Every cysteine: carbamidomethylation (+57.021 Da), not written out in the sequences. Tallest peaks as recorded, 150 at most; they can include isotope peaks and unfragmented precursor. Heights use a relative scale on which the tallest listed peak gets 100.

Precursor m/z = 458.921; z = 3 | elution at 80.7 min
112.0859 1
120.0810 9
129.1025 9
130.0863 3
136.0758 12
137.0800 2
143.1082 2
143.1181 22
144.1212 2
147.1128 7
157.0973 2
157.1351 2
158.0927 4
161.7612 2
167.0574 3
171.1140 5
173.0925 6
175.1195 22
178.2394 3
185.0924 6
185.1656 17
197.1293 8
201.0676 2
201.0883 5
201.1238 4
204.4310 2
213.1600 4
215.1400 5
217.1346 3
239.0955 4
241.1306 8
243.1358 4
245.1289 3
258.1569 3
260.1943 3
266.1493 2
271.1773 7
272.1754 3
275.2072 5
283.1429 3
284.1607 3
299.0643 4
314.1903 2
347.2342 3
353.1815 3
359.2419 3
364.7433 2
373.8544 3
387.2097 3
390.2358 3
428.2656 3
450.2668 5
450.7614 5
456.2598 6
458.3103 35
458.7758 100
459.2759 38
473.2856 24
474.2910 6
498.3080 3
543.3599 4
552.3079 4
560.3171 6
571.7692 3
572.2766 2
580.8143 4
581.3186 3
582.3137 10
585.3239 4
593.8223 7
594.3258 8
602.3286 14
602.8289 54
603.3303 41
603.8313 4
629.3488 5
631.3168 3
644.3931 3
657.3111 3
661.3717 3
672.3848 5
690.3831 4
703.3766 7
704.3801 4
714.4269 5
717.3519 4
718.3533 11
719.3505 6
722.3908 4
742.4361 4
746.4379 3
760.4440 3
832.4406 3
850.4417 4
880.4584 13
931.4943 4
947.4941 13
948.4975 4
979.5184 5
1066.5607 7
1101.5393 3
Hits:
* GLTRPFTEGQLR [near certain, 99%]
PTMs: none
Monoisotopic mass: 1373.7415 Da
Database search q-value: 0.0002
Source protein: SAP domain-containing protein (acin-1, P91156)
Residues: 300-311
Species: Caenorhabditis elegans
Observed mass: 1373.741 Da
Order not shown by the fragments: G1-L2, G9-L11
Peaks accounted for: {"175.1195": "y1", "473.2856": "y4", "602.3286": "y5", "703.3766": "y6", "850.4417": "y7", "947.4941": "y8", "552.3079": "y9^2", "602.8289": "y10^2", "171.1140": "b2", "428.2656": "b4", "672.3848": "b6", "158.0927": "y1-17", "271.1773": "y2-17", "456.2598": "y4-17", "832.4406": "y7-18", "593.8223": "y10-18^2", "143.1181": "a2", "644.3931": "a6", "197.1293": "int. LT-18", "215.1400": "int. LT", "217.1346": "int. PF-28", "245.1289": "int. PF", "258.1569": "int. TR", "112.0859": "imm. R-17", "120.0810": "imm. F", "144.1212": "a2 M+1", "474.2910": "y4 M+1", "594.3258": "y10-18^2 M+1", "603.3303": "y10^2 M+1", "603.8313": "y10^2 M+2", "704.3801": "y6 M+1", "948.4975": "y8 M+1"}

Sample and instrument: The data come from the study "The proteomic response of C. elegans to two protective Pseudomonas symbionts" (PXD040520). Species of origin: Caenorhabditis elegans. Sample conditions: material: whole body; genotype: wild type; treatment: Pseudomonas lurida MYb11; time: 12 h post L4 (young adult); medium: peptone-free medium plates. enzyme=trypsin. MS/MS on Orbitrap Fusion Lumos, fragmentation by HCD.